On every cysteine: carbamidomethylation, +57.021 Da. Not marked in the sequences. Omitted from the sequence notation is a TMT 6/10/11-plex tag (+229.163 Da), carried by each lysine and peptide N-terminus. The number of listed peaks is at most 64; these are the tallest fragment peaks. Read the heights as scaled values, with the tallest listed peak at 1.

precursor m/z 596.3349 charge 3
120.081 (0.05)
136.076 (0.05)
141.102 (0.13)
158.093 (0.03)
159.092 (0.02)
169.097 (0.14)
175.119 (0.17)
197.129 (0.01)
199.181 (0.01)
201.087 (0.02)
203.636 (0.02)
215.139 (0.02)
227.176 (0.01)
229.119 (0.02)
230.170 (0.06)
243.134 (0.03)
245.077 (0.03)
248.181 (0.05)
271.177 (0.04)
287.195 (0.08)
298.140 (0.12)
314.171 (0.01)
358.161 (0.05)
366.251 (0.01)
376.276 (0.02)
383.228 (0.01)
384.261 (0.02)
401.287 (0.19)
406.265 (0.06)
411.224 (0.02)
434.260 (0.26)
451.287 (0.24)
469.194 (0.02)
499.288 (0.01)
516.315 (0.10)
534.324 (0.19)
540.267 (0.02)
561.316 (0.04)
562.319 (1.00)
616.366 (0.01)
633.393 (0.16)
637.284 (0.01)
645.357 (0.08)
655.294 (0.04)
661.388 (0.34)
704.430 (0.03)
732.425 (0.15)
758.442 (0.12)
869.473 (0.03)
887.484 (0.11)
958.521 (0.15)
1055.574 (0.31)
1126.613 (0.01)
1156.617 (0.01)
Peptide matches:
1. GFQVAPAELEDLLR 99%
Mods: only the fixed ones; Cleavages seen: 12 of 13; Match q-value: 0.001; Measured neutral mass: 1785.983 Da; Order not shown by the fragments: none
Marked peaks: [(562.319, "b(3)"), (661.388, "b(4)"), (1055.574, "y(9)"), (434.260, "b(2)"), (534.324, "a(3)"), (401.287, "y(3)"), (175.119, "y(1)"), (633.393, "a(4)"), (958.521, "y(8)"), (732.425, "b(5)"), (169.097, "int AP"), (141.102, "int AP-28"), (758.442, "y(6)"), (298.140, "int PAE"), (887.484, "y(7)"), (516.315, "y(4)"), (645.357, "y(5)"), (287.195, "b(1)"), (406.265, "a(2)"), (230.170, "whole tag"), (358.161, "int LED"), (120.081, "imm(F)"), (655.294, "int PAELED"), (271.177, "y(2)-17"), (245.077, "int ED"), (869.473, "y(7)-18"), (158.093, "y(1)-17"), (704.430, "a(5)"), (243.134, "int EL"), (411.224, "int PAEL"), (201.087, "int AE"), (215.139, "int EL-28"), (540.267, "int PAELE"), (229.119, "int DL"), (384.261, "y(3)-17"), (499.288, "y(4)-17"), (199.181, "int LL-28"), (1126.613, "y(10)"), (314.171, "int AEL"), (227.176, "int LL")]

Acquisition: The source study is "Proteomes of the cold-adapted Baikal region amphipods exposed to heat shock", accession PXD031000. Conditions of this sample: organism: Eulimnogammarus cyaneus; material: whole body; mixed conditions: heat shock (24.6 °C, 24 h), control 6 °C before and after exposition, pooled reference. The protein sample was treated with trypsin for digestion. Spectrometer: Q Exactive. Where isotope peaks gave a fragment's charge, it was converted to its singly charged m/z.